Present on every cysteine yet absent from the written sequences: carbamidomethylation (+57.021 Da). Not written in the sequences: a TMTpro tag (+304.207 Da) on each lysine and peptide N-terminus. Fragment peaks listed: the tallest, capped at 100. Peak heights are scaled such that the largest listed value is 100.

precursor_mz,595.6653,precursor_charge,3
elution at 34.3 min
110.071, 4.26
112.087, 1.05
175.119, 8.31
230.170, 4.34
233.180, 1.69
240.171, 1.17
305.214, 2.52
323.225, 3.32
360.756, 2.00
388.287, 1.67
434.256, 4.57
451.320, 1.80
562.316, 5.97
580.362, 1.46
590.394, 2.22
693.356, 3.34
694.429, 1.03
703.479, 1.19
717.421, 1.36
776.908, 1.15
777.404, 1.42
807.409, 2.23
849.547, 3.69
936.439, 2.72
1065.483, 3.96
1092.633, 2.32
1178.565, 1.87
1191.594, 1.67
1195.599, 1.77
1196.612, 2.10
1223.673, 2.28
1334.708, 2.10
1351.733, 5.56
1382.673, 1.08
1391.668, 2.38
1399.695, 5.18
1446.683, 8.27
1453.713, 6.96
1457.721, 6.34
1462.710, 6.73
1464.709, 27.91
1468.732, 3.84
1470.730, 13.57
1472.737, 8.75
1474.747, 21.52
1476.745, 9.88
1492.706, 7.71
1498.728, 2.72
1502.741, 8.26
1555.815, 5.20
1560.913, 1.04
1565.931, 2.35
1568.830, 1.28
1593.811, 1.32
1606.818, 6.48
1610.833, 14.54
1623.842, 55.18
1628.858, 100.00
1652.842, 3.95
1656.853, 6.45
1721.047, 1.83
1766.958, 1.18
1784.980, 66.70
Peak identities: immonium R-NH3 112.087 | y1 175.119 | tag ion 305.214 | y3^2+ 360.756 | b1 434.256 | b2 562.316 | y2-NH3 590.394 | b3 693.356 | y3-NH3 703.479 | y4 849.547 | b5 936.439 | b6 1065.483 | y6 1092.633 | b7 1178.565 | y7 1223.673 | y8-NH3 1334.708 | y8 1351.733 | prec 1784.980
Peptide: EQMNEELKR
Probability correct: 0.90
Modifications: only the fixed ones; Formula: C63[13C]14H131N17[15N]4O24S; Monoisotopic mass: 1783.9748 Da; Share of listed intensity explained: 25%; Bond coverage: 7 of 8; Protein: Potassium voltage-gated channel subfamily B member 1 (Kcnb1, P15387); Protein's organism: Rattus norvegicus; Stretches of unproven order: N4-E5

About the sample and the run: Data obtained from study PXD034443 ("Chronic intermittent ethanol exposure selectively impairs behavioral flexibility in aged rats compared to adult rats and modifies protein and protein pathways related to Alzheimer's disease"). Origin (species): Rattus norvegicus. Sample details: material: hippocampus; time: young adult (8 weeks old at start); tmt mix: ethanol gavage and water gavage rats; fraction: 18. The proteins underwent trypsin digestion. Acquisition was done on Q Exactive HF.